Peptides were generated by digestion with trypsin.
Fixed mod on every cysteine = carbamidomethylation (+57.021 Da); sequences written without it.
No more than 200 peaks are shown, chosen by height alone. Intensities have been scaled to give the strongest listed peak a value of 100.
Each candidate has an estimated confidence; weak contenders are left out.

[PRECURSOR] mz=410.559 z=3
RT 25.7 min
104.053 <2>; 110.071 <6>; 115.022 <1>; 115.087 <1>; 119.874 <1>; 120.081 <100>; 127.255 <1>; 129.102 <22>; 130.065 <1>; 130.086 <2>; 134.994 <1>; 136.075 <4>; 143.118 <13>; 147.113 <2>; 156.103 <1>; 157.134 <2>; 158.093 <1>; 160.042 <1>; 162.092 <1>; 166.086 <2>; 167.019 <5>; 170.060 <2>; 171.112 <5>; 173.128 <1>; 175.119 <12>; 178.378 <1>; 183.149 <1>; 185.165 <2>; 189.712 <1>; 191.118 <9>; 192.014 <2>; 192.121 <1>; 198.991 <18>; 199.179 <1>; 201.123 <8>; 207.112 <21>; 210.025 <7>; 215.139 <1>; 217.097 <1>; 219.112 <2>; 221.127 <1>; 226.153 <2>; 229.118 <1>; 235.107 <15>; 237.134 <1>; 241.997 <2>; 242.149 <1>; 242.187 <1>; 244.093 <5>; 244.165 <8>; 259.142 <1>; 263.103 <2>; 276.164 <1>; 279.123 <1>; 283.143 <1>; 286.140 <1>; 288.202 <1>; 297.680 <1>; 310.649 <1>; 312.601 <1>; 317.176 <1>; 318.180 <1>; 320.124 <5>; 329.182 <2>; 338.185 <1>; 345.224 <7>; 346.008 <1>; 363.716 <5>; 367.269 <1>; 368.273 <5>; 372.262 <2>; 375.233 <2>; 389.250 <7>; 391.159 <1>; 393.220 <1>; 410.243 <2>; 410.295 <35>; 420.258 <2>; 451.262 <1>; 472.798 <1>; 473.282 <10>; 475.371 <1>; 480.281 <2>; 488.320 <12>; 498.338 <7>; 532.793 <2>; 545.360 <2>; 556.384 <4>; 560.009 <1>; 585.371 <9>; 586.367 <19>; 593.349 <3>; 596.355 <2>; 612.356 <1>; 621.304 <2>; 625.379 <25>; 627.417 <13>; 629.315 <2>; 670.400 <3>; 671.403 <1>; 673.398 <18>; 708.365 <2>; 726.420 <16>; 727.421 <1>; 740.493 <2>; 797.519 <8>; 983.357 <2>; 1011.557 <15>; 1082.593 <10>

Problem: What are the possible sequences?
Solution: {"FAGDLTHVLTR": "99%"}

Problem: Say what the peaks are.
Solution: 175.119 y1, 276.164 y2, 389.250 y3, 488.320 y4, 625.379 y5, 726.420 y6, 363.716 y6(2+), 420.258 y7(2+), 1011.557 y9, 1082.593 y10, 219.112 b2, 391.159 b4, 158.093 y1-NH3, 259.142 y2-NH3, 532.793 y10-H2O(2+), 191.118 a2, 201.123 int(DL-CO), 215.139 int(LT), 229.118 int(DL), 237.134 int(HV), 244.093 int(AGD), 286.140 int(GDL), 451.262 int(LTHV), 110.071 imm H, 120.081 imm F, 192.121 a2 isotope, 727.421 y6 isotope

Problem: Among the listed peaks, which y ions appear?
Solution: y1, y2, y3, y4, y5, y6, y7, y9 and y10.

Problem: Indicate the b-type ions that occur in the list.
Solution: b2 and b4.

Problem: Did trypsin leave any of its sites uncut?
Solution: No, none.

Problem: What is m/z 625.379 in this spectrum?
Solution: That peak, m/z 625.379, is y5: the last 5 residues (HVLTR), charge 1+.